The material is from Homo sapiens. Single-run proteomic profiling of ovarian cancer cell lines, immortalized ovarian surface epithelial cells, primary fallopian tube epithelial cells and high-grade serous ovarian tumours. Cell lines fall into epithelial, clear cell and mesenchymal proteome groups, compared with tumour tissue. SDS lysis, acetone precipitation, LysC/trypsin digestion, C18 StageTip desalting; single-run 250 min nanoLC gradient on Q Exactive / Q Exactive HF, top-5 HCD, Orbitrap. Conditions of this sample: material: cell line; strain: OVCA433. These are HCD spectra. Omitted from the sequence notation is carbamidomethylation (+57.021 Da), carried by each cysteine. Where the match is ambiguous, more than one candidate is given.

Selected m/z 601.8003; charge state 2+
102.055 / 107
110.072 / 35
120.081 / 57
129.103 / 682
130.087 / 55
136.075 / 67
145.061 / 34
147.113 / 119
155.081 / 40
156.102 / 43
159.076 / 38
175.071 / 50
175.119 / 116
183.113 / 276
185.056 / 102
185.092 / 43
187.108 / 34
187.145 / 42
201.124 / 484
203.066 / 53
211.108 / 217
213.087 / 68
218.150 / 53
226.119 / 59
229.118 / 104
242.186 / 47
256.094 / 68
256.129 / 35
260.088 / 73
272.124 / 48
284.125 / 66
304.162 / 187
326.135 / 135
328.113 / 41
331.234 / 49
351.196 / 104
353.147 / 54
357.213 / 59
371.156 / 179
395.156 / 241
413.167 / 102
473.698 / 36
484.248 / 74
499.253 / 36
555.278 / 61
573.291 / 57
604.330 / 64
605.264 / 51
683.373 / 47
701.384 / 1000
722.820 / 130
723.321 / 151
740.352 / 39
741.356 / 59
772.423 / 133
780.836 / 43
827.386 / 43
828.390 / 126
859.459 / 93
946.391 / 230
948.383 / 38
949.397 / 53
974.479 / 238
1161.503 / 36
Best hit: EVDSAPGTDLAK (prob. 0.99)
PTMs: none; Elemental formula: C50H83N13O21; Mass error: +2.8 ppm; Backbone bonds with an ion: 8 of 11; From protein: Keratin, type I cytoskeletal 19 (KRT19, P08727); Protein positions: 236-247; Taxon: Homo sapiens; Precursor neutral mass: 1201.586 Da
Annotated peaks: 102.055 = a1, 129.103 = y1-H2O, 130.087 = y1-NH3, 147.113 = y1, 155.081 = internal PG, 159.076 = internal SA, 175.071 = internal DS-CO, 185.056 = internal DS-H2O, 201.124 = a2, 203.066 = internal DS, 211.108 = b2-H2O, 218.150 = y2, 226.119 = internal APG, 229.118 = b2, 256.129 = internal SAP, 326.135 = b3-H2O, 331.234 = y3, 351.196 = y7²⁺, 371.156 = internal DSAP, 413.167 = b4-H2O, 555.278 = internal PGTDLA, 604.330 = y6, 683.373 = y7-H2O, 701.384 = y7, 772.423 = y8, 859.459 = y9, 974.479 = y10